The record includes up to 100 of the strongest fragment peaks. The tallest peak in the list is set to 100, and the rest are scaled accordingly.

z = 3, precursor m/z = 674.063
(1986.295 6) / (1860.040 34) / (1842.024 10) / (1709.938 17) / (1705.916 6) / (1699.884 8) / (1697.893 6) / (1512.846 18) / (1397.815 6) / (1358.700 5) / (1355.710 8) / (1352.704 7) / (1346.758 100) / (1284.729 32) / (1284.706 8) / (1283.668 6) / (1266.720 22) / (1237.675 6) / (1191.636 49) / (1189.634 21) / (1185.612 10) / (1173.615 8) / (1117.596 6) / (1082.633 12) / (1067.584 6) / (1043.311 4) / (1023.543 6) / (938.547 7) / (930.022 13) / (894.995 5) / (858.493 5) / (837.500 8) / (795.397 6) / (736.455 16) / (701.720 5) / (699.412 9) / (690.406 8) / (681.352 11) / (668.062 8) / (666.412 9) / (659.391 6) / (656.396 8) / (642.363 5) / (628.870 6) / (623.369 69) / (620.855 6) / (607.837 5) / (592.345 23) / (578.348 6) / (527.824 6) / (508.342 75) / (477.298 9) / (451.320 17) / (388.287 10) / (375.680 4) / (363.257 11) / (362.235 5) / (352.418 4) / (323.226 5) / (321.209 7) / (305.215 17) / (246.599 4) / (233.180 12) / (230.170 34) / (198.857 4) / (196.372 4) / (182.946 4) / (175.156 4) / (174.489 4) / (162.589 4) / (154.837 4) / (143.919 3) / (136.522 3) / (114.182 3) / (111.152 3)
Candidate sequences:
1. [TMTpro]-K[TMTpro]SEETTIDGK[TMTpro] (99%)
Elemental formula: C69[13C]21H153N15[15N]6O29
Explained intensity: 39%
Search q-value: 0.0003
Protein match: Triadin (Trdn, E9Q9K5)
Protein positions: 334-343
Organism: Mus musculus
Residues the ladder does not order: S2-E3
Identified fragments:
mz,ion
508.342,y2
623.369,y3
1284.729,b6
592.345,b5^2+
1266.720,b6-H2O
1512.846,b8
305.215,tag ion
451.320,y1
736.455,y4
1082.633,b4
699.412,b7^2+
477.298,b3^2+
837.500,y5
690.406,b7-H2O^2+
668.062,precursor-H2O^3+
938.547,y6
1283.668,y9
1397.815,b7
1067.584,y7

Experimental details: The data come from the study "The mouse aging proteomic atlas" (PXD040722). Species sampled: Mus musculus. Experimental condition: strain: C57BL/6J; genotype: wild type; mixed in run: ages 6, 15, 24 and 30 months. Proteins were subjected to digestion with trypsin. The instrument was Orbitrap Fusion Lumos.